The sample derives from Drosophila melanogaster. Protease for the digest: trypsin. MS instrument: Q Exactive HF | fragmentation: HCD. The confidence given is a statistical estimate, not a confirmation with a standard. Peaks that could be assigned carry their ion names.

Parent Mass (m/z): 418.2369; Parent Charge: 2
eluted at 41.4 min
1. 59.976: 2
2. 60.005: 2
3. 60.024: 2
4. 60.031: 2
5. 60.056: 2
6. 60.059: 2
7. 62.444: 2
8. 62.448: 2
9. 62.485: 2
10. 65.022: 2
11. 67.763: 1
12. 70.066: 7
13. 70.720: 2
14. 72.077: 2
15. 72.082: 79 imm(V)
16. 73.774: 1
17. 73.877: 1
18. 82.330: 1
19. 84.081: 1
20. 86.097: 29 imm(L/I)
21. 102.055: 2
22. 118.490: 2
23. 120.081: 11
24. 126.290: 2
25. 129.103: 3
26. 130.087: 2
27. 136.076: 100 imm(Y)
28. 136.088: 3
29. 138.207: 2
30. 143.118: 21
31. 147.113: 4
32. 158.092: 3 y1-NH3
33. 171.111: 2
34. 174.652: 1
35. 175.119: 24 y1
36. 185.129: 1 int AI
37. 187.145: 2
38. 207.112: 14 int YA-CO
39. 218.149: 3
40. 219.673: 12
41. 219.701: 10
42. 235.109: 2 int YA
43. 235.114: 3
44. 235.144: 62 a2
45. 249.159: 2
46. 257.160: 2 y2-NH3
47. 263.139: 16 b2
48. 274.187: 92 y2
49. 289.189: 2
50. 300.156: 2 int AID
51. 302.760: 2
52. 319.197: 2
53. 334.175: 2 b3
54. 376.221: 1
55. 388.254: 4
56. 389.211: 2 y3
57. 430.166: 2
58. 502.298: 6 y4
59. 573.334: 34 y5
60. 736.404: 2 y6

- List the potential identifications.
  VYAIDVR, 99%